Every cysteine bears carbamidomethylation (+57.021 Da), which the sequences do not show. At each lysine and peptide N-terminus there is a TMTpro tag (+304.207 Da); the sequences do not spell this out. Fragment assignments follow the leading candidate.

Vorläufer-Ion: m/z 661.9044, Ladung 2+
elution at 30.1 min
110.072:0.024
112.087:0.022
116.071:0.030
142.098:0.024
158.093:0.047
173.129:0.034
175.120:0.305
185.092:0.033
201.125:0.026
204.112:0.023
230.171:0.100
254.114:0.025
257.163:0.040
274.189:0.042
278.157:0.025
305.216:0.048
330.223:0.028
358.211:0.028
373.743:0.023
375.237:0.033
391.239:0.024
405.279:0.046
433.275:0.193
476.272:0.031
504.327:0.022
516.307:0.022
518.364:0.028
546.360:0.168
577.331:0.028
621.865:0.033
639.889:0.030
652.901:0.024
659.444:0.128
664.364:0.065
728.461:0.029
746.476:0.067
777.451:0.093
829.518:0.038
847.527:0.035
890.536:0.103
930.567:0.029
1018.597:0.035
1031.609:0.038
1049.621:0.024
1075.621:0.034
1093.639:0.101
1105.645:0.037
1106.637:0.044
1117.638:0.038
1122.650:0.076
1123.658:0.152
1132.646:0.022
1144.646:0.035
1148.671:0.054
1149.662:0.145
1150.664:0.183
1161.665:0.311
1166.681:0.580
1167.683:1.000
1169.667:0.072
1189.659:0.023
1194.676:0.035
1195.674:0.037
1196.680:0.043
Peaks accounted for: imm. R-NH3 112.087, y1-NH3 158.093, y1 175.120, y2-NH3 257.163, y2 274.189, tag ion 305.216, y3-NH3 358.211, y3 375.237, a1 405.279, b1 433.275, a2 518.364, b2 546.360, y5 577.331, precursor-H2O(2+) 652.901, b3 659.444, y6 664.364, b4-H2O 728.461, b4 746.476, y7 777.451, b5-H2O 829.518, b5 847.527, y8 890.536, b6-H2O 930.567, b7-H2O 1031.609, b7 1049.621
Proposed peptide: QILSTTTVR 99%
Modified residues: only the fixed ones
Monoisotopic mass: 1321.7890 Da
Bonds covered: 8 of 8
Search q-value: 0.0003
Protein match: Vesicular glutamate transporter 2 (Slc17a6, Q8BLE7)
Residues: 377-385
Taxon: Mus musculus
Precursor neutral mass: 1321.794 Da
Order taken from the database: none

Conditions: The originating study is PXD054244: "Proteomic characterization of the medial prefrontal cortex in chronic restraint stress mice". Source species: Mus musculus. Conditions of this sample: material: medial prefrontal cortex. Enzyme used for proteolysis: trypsin. MS used: Orbitrap Fusion Lumos.